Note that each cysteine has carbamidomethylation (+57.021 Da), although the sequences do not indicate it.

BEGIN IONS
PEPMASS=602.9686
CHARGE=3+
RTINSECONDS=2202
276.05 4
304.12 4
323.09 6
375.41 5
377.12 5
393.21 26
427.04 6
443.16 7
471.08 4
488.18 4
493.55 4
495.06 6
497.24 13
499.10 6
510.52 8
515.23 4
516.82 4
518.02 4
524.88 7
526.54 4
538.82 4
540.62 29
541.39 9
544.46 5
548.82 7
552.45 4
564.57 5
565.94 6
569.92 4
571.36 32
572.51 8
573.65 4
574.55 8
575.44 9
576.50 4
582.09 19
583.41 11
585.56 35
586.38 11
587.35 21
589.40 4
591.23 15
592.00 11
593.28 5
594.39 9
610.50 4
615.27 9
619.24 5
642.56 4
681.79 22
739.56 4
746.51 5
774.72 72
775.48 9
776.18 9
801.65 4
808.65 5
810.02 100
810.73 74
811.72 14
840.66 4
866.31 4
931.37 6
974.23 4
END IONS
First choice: STAGEDEM[+15.9949]SKLAPAQKK - 90%
Mods: oxidation on M8 | Elemental formula: C74H127N21O29S | Calculated mass: 1805.8829 Da | Precursor error: +0.6 ppm | Intensity explained: 36% | Bonds covered: 5 of 16 | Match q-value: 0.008
Peak labels: y15++ 810.02; y14++ 774.72; y5 571.36; y15+++ 540.62; y12++ 681.79; b11++ 583.41; y5 13C 572.51

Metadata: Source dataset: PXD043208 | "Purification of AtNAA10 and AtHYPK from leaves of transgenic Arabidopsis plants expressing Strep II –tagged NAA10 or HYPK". This sample is of Arabidopsis thaliana origin. Experimental condition: material: leaf; time: 6 weeks after germination; medium: soil, short-day; extract: Strep-Tactin XT affinity pull-down eluate. enzyme=trypsin. Instrument: Q Exactive HF, CID. Fragment tolerance: 0.5 m/z.